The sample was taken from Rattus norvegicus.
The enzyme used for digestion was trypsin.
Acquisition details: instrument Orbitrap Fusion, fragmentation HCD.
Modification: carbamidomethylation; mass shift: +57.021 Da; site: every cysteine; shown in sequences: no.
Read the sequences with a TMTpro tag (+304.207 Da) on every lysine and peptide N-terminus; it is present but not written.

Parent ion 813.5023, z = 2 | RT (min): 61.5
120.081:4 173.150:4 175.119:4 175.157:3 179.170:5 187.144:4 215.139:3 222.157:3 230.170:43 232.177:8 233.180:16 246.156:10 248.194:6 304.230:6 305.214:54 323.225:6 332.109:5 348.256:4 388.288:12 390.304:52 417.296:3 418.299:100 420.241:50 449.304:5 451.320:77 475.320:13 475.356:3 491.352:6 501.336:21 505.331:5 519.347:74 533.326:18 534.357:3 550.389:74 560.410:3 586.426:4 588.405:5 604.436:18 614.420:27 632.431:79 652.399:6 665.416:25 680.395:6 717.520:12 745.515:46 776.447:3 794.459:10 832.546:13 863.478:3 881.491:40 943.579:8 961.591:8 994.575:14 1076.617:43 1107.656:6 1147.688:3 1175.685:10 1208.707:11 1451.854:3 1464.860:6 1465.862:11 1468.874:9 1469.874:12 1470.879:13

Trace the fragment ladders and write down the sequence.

The neutral mass is 1624.990 Da for the 2+ precursor at m/z 813.5023.

Here is the y series, read from the C-terminus and starting from water plus a proton (19.018):
y1 451.320: +432.302 = K(+304.21)
y2 550.389: +99.069 = V
y3 665.416: +115.027 = D
y4 794.459: +129.043 = E
y5 881.491: +87.032 = S
y6 994.575: +113.084 = L/I
y7 1107.656: +113.081 = L/I
y8 1208.707: +101.051 = T
What remains between the final y ion and the whole peptide (MH+)? 417.29 = L/I with the terminal +304.21

b series, read from the N-terminus, starting from a proton (1.007):
b1 418.299: +417.292 = L/I with the terminal +304.21
b2 519.347: +101.048 = T
b3 632.431: +113.084 = L/I
b4 745.515: +113.084 = L/I
b5 832.546: +87.031 = S
b6 961.591: +129.045 = E
b7 1076.617: +115.026 = D
b8 1175.685: +99.068 = V
Last b ion to whole peptide (MH+, less water): 432.30 = K(+304.21)

Peptide match LTLISEDVK; calc. mass 1624.990 Da. The mass differences alone cannot distinguish L from I.

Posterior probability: 0.99
Peak assignments: 187.14 = int TL-CO, 215.14 = int TL, 305.21 = cleaved tag, 332.11 = int SED, 390.30 = a(1), 418.30 = b(1), 451.32 = y(1), 491.35 = a(2), 501.34 = b(2)-H2O, 519.35 = b(2), 550.39 = y(2), 604.44 = a(3), 614.42 = b(3)-H2O, 632.43 = b(3), 665.42 = y(3), 717.52 = a(4), 745.52 = b(4), 776.45 = y(4)-H2O, 794.46 = y(4), 832.55 = b(5), 863.48 = y(5)-H2O, 881.49 = y(5), 943.58 = b(6)-H2O, 961.59 = b(6), 994.58 = y(6), 1076.62 = b(7), 1107.66 = y(7), 1147.69 = a(8), 1175.69 = b(8), 1208.71 = y(8)